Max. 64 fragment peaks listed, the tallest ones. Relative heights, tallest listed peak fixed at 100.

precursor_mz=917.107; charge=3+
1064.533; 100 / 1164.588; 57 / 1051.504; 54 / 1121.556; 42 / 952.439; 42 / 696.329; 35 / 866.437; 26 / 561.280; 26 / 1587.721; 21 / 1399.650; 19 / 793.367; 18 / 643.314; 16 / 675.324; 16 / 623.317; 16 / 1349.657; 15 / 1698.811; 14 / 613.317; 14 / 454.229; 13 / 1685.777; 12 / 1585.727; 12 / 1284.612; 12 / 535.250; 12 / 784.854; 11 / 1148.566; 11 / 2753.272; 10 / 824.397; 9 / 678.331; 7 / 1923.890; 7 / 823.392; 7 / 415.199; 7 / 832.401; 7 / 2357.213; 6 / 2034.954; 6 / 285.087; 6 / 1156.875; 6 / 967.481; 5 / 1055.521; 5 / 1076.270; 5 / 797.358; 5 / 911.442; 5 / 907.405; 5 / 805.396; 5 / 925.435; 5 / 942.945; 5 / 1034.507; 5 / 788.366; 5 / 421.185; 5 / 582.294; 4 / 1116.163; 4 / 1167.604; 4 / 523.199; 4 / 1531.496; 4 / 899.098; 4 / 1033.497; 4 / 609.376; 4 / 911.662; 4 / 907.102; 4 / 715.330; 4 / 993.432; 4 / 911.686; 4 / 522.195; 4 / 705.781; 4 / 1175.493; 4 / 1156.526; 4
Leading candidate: QYFIAAEEVIWDYGPTGINQYSGK (99%)
Modified residues: none | Chemical formula: C128H181N29O39 | Theoretical neutral mass: 2748.3071 Da | Share of listed intensity explained: 70% | Bonds covered: 14 of 23 | Protein: ferroxidase (cp, A0A6P6J1W4) | Position in protein: 375-398 | Observed mass: 2748.299 Da | Residues the ladder does not order: Q1-A5, A6-E7, G17-I18, Y21-K24
Fragment matches:
* 415.199 = internal IWD
* 421.185 = b3-H2O
* 454.229 = y4
* 522.195 = internal WDYG
* 535.250 = b4-NH3
* 561.280 = y11^2
* 582.294 = y5
* 623.317 = b5
* 696.329 = y6
* 784.854 = y14-NH3^2
* 793.367 = y14^2
* 823.392 = b7
* 866.437 = y8
* 952.439 = b8
* 967.481 = y9
* 1033.497 = b9-H2O
* 1034.507 = b9-H2O iso1
* 1051.504 = b9
* 1064.533 = y10
* 1121.556 = y11
* 1164.588 = b10
* 1284.612 = y12
* 1399.650 = y13
* 1585.727 = y14
* 1685.777 = b14
* 1698.811 = y15
* 1923.890 = b17-NH3

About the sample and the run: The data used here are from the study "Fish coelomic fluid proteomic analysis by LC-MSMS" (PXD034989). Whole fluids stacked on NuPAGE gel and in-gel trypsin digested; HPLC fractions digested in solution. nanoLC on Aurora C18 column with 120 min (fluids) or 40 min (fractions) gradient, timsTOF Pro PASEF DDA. Proteins were proteolysed with trypsin. Run on timsTOF Pro.